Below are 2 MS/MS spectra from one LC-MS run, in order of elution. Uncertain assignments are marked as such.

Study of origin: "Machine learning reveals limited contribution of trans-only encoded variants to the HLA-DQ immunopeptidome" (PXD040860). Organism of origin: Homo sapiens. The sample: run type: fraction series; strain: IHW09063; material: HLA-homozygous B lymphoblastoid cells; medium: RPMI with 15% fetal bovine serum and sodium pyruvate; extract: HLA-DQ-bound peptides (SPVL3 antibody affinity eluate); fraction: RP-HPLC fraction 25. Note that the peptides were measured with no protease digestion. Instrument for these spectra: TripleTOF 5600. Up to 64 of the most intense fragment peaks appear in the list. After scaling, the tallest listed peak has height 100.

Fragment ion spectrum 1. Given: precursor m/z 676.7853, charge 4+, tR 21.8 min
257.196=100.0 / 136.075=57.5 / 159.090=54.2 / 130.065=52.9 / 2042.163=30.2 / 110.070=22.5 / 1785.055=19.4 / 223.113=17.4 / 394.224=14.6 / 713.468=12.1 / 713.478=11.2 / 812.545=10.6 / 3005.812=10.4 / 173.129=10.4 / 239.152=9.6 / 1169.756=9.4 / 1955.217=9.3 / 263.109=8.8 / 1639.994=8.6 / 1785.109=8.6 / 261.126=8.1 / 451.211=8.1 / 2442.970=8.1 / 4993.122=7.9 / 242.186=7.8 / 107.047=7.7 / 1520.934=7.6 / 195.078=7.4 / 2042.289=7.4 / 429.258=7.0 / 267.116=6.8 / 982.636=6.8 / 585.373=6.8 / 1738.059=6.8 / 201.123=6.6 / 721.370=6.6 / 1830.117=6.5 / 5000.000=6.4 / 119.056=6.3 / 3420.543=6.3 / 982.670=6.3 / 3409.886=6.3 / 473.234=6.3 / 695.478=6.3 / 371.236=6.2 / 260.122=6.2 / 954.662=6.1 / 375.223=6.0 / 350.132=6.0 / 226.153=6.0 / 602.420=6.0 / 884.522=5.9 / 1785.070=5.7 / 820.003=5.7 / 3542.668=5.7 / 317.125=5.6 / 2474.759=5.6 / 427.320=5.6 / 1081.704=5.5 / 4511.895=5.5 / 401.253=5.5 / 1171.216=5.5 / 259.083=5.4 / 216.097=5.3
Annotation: no ion series assigned
Proposed peptides: unknown
Observed mass: 2703.112 Da

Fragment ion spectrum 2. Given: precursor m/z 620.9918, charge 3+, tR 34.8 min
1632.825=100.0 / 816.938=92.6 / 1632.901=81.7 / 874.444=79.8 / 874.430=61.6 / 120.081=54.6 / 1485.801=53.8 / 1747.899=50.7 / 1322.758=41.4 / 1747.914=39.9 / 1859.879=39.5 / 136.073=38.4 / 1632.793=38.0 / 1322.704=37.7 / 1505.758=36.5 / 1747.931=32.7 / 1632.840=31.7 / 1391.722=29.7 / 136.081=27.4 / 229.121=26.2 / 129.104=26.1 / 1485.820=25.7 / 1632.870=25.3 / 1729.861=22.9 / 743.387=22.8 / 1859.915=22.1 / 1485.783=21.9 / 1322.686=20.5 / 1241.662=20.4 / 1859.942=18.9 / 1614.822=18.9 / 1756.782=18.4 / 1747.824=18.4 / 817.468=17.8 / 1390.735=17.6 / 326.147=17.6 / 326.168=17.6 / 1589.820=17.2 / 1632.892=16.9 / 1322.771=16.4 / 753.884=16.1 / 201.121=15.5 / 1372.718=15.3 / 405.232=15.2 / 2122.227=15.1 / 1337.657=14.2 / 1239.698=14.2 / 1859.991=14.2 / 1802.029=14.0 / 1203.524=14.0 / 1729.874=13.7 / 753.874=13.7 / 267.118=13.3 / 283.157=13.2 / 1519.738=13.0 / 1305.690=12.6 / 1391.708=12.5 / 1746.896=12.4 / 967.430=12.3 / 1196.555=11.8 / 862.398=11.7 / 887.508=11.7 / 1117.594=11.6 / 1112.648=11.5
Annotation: no ion series assigned
Proposed peptides: not identified
Observed mass: 1859.954 Da